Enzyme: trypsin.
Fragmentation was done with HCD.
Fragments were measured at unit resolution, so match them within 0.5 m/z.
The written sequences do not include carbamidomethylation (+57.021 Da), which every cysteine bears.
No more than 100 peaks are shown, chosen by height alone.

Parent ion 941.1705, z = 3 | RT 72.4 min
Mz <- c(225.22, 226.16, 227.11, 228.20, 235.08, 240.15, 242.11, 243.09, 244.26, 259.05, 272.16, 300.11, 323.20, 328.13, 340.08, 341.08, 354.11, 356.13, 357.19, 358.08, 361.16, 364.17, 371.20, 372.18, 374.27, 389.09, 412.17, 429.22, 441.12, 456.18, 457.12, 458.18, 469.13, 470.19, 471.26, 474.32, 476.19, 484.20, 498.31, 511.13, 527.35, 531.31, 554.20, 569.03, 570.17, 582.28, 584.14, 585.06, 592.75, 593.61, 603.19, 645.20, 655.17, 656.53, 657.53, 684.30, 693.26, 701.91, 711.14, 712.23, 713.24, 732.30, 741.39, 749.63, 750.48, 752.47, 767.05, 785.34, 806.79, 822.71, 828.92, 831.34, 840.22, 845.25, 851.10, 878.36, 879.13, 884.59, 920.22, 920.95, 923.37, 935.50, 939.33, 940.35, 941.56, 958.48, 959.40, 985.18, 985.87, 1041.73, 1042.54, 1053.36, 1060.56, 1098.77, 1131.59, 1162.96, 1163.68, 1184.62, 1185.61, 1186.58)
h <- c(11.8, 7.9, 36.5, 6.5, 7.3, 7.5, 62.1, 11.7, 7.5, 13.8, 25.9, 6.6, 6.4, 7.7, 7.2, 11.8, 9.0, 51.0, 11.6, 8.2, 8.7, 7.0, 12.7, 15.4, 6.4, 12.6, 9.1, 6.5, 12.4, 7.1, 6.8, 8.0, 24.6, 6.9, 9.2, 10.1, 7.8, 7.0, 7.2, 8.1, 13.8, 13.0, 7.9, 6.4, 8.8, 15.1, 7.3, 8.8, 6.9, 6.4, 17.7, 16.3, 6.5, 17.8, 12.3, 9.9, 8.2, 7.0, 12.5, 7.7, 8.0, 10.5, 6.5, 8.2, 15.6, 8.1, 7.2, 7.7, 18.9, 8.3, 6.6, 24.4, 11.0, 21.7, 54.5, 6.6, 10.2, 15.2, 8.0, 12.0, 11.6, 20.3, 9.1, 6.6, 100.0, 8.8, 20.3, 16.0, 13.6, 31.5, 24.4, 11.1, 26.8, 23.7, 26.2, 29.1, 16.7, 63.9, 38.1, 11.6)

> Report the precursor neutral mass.
Applying (m/z − 1.00728) × 3 yields 2820.490 Da.

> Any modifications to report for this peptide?
None to report.

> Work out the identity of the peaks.
371.20 is y3; 603.19 is y5; 732.30 is y6; 845.25 is y7; 958.48 is y8; 1184.62 is y10; 985.18 is y17²⁺; 1041.73 is y18²⁺; 1162.96 is y20²⁺; 851.10 is y22³⁺; 272.16 is b3; 498.31 is b5; 484.20 is y4-H2O; 935.50 is parent-H2O³⁺; 1185.61 is y10 13C

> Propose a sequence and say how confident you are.
GLTPEEILEEVLGEKPEILETMPVR
Chance of being right: 99%
Not ruled out: none

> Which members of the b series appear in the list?
b3 and b5.

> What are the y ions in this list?
y3, y5, y6, y7, y8, y10, y17, y18, y20 and y22.